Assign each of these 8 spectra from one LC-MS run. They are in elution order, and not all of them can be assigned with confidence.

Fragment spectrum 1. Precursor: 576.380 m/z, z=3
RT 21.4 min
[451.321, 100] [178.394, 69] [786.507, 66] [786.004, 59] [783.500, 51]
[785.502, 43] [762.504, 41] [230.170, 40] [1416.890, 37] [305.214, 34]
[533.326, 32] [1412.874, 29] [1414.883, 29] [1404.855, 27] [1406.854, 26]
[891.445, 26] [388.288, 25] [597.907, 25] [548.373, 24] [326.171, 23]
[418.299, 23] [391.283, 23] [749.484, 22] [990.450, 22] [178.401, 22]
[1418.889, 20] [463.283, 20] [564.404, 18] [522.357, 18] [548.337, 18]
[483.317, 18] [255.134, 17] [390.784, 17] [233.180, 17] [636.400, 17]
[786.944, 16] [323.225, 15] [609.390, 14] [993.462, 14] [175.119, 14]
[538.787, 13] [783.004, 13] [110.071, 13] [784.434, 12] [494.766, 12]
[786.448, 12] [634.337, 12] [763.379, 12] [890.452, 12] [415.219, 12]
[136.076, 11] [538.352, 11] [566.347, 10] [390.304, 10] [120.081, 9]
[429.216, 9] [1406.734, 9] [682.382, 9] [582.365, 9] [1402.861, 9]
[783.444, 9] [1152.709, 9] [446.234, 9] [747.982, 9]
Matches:
1. (+304.21)-IDK(+304.21)PTIK(+304.21), 75%
2. none of these, 25%
Peak labels: 451.321 y1, 564.404 y2, 762.504 y4, 597.907 y5²⁺, 418.299 b1, 533.326 b2, 483.317 b3²⁺, 582.365 b5²⁺, 390.304 a1, 305.214 intact tag

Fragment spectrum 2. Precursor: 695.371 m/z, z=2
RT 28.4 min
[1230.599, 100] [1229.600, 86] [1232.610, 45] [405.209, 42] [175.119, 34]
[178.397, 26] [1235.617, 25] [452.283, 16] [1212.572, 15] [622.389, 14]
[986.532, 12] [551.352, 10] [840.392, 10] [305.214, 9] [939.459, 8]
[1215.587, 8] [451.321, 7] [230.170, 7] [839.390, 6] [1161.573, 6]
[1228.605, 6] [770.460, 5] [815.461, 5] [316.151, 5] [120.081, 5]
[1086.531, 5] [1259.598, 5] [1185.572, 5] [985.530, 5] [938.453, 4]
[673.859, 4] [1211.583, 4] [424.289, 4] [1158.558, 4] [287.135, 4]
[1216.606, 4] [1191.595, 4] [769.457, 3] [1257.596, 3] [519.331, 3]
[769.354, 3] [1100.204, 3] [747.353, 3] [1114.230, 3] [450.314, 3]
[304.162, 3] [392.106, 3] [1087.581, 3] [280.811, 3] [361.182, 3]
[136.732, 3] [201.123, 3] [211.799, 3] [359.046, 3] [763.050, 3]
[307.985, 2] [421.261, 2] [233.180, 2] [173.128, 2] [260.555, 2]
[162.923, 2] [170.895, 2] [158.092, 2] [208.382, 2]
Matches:
1. (+304.21)-FVDYSGLER, 45%
2. none of these, 55%
Peak labels: 175.119 y1, 304.162 y2, 839.390 y7, 938.453 y8, 452.283 b1, 551.352 b2, 158.092 y1-NH3, 287.135 y2-NH3, 424.289 a1, 120.081 imm. F, 305.214 intact tag

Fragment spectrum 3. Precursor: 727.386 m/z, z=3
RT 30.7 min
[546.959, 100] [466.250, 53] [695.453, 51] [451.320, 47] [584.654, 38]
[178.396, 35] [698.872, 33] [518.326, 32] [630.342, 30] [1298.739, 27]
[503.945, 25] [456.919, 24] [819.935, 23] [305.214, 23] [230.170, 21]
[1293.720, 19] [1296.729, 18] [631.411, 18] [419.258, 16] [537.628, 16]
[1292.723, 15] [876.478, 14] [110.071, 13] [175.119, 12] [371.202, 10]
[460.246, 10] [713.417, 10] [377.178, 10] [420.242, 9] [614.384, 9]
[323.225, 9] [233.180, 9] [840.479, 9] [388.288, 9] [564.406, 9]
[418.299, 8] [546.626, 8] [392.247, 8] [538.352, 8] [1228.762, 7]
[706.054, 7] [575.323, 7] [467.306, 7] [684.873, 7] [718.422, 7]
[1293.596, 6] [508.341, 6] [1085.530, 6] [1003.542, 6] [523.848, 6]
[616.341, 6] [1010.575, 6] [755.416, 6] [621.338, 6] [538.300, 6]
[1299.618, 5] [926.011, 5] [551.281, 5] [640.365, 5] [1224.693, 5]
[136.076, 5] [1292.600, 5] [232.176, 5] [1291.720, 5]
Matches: not identified

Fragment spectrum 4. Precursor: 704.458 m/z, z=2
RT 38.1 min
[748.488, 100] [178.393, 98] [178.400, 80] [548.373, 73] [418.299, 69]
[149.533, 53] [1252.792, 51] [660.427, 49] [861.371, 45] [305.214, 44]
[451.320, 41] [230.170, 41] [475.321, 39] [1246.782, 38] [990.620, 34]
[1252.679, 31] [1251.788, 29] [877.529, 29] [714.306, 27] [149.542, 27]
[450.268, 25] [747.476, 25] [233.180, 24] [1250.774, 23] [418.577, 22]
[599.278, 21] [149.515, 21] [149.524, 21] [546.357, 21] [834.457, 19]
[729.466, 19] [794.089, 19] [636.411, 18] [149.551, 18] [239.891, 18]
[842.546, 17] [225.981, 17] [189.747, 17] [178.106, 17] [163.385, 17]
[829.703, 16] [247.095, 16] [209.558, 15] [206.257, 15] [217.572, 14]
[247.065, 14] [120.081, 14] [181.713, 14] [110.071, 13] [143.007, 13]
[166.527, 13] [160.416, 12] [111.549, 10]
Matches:
1. (+304.21)-LIEISPK(+304.21), 70%
2. none of these, 30%
Peak labels: 451.320 y1, 548.373 y2, 748.488 y4, 877.529 y5, 990.620 y6, 418.299 b1, 660.427 b3, 305.214 intact tag

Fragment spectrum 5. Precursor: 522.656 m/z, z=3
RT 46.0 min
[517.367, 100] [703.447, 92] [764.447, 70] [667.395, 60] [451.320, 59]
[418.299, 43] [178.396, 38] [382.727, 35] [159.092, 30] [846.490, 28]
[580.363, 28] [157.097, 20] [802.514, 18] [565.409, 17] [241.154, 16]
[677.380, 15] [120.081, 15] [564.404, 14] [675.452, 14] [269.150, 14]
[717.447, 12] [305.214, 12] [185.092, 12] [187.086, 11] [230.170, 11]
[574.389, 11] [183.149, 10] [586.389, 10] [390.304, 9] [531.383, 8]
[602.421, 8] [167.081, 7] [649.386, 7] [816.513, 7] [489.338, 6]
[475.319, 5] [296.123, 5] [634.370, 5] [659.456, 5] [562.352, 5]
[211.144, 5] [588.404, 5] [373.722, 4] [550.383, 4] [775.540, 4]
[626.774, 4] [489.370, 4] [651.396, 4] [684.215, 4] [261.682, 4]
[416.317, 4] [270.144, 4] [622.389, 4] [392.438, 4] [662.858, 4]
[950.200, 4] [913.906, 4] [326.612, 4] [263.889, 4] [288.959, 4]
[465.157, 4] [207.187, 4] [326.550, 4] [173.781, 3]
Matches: no confident match

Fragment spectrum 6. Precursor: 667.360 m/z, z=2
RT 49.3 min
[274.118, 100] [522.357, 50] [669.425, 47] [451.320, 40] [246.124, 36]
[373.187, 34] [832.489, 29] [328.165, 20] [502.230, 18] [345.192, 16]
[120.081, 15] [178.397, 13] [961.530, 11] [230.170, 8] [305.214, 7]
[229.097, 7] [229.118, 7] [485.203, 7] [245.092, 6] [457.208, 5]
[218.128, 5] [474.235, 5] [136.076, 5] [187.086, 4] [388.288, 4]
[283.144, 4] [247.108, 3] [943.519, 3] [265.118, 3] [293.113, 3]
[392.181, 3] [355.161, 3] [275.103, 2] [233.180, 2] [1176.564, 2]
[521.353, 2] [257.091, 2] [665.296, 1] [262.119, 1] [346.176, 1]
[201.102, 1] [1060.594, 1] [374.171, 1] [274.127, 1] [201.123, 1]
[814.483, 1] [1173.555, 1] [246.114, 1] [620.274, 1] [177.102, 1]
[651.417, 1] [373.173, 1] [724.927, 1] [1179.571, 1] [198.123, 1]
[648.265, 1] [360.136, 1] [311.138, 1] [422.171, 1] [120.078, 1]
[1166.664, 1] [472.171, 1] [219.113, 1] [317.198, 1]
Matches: unassigned

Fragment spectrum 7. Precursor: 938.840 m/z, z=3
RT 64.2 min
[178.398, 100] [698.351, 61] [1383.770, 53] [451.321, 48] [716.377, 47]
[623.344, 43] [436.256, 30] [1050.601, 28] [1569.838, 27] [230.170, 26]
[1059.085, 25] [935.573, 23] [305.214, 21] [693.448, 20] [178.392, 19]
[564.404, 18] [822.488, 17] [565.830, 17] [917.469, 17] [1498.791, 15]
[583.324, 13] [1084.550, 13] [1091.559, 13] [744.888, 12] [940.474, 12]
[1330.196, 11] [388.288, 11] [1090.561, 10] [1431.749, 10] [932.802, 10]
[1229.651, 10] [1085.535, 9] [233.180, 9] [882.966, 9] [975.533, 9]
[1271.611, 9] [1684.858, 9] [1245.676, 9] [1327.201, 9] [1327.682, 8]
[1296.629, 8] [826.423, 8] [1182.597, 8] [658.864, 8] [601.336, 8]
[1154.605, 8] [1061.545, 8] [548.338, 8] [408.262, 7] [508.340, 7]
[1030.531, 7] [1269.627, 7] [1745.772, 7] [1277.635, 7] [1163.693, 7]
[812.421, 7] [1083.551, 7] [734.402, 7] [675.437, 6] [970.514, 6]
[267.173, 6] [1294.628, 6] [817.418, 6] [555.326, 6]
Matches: no peptide assigned

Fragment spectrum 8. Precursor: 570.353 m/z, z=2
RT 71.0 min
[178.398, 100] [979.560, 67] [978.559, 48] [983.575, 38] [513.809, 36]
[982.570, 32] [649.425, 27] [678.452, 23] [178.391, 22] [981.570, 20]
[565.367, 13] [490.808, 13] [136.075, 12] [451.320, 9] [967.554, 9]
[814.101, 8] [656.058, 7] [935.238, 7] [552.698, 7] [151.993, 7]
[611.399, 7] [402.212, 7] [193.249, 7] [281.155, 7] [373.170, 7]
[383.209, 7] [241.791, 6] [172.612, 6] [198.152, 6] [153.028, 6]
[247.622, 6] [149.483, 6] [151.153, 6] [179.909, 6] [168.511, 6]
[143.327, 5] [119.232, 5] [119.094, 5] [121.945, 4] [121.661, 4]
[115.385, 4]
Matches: unknown

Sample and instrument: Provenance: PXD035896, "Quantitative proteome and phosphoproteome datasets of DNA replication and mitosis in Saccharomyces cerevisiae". Sample species: Saccharomyces cerevisiae. Proteins were proteolysed with trypsin. The fragmentation method was HCD.